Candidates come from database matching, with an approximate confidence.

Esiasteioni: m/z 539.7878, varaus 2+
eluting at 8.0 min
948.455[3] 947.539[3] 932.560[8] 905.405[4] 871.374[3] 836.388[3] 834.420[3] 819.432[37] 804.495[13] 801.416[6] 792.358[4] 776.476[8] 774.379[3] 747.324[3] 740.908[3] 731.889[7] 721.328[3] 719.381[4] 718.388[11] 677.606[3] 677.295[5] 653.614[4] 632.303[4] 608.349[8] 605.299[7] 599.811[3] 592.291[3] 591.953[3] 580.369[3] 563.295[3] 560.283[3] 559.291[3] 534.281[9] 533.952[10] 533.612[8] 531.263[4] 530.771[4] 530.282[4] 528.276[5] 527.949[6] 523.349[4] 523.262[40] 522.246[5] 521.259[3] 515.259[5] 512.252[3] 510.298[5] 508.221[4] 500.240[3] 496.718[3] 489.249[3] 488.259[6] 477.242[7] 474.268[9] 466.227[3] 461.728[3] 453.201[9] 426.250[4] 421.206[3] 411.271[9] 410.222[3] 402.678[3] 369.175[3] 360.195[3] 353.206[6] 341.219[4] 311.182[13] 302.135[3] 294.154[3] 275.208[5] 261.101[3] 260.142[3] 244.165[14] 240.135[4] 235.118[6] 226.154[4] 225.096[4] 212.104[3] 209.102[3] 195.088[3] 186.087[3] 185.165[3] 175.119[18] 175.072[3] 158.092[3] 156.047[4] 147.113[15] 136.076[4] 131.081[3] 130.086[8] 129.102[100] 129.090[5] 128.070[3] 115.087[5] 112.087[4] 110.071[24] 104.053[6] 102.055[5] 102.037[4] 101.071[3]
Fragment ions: 819.43 is y7, 175.12 is y1, 718.39 is y6, 474.27 is b4, 605.30 is y5, 477.24 is y4, 801.42 is y7-H2O, 104.05 is M immonium, 112.09 is R-NH3 immonium, 260.14 is b2, 410.22 is y7^2+, 947.54 is y8, 294.15 is y5-H2O^2+, 101.07 is Q immonium, 158.09 is y1-NH3
Suggested sequence: MKTLQSNTR
Confidence: 99%
PTMs: none
Formula: C43H79N15O15S
Mass error: +0.9 ppm
Matched intensity: 18%
Bond coverage: 6 of 8
Species: Akkermansia muciniphila

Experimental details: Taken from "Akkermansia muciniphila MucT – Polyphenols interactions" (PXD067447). Species of origin: Akkermansia muciniphila ATCC BAA-835. Sample details: strain: MucT (ATCC BAA-835); material: cells; medium: basal medium; treatment: vehicle control; time: 12 h. Proteins were subjected to digestion with trypsin. Spectra were acquired by HCD fragmentation; the instrument was Orbitrap Exploris 480.